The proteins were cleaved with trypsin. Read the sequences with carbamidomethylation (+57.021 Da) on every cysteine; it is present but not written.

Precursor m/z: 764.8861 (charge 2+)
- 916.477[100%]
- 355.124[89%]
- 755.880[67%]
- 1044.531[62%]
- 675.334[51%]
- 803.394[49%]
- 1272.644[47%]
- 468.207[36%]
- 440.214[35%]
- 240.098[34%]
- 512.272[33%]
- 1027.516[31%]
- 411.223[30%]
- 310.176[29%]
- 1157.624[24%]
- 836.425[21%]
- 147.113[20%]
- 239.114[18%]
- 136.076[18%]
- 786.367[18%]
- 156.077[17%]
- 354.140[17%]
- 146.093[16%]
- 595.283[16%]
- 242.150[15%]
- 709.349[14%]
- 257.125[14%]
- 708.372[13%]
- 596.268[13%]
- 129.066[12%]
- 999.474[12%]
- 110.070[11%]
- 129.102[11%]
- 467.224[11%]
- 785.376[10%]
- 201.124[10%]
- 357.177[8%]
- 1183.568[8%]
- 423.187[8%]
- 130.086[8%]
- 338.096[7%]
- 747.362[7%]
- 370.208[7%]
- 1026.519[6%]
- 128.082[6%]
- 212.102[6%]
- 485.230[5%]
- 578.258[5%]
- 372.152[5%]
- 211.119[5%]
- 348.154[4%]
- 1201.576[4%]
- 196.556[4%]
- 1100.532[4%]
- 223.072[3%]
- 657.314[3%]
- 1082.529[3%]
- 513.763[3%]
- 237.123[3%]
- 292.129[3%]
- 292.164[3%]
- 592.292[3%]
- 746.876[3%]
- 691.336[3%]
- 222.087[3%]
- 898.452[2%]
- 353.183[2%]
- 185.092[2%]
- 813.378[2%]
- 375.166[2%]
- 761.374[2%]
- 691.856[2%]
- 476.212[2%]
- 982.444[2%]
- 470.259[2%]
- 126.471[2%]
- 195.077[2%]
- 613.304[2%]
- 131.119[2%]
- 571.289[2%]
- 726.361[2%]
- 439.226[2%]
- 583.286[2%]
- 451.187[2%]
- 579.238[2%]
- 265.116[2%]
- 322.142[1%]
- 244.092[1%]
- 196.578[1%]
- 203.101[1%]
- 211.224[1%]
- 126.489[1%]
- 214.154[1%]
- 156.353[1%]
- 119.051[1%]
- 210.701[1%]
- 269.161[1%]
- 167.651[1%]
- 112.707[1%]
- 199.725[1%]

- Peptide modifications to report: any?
  The answer is no.

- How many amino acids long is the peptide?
  12 residues long.

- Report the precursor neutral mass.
  Evaluating 2 × (m/z − 1.00728) gives 1527.758 Da.

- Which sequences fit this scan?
  QQDLQLQYTTYK [99%]

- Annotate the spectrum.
  147.113 = y1; 310.176 = y2; 411.223 = y3; 512.272 = y4; 675.334 = y5; 803.394 = y6; 916.477 = y7; 1044.531 = y8; 1157.624 = y9; 1272.644 = y10; 257.125 = b2; 372.152 = b3; 129.102 = y1-18; 130.086 = y1-17; 292.164 = y2-18; 785.376 = y6-18; 786.367 = y6-17; 1026.519 = y8-18; 1027.516 = y8-17; 513.763 = y8-18^2; 691.856 = y11-18^2; 239.114 = b2-18; 240.098 = b2-17; 354.140 = b3-18; 355.124 = b3-17; 467.224 = b4-18; 468.207 = b4-17; 595.283 = b5-18; 596.268 = b5-17; 708.372 = b6-18; 709.349 = b6-17; 836.425 = b7-18; 1100.532 = b9-18; 1201.576 = b10-18; 755.880 = parent-18^2; 185.092 = int TT-18; 203.101 = int TT; 214.154 = int LQ-28; 237.123 = int YT-28; 242.150 = int LQ; 244.092 = int QD; 265.116 = int YT; 292.129 = int QY; 357.177 = int QDL; 370.208 = int QLQ; 470.259 = int DLQL; 136.076 = Imm-Y

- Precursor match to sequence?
  Using the theoretical m/z of 764.8857, one obtains an error of +0.5 ppm.

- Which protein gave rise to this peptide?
  Prefoldin subunit 2 (SMACR_04864, A0A8S9A147), residues 11 to 22.

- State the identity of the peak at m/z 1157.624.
  The peak at m/z 1157.624 is the ion y9, which here means the last 9 residues (LQLQYTTYK), charge 1+.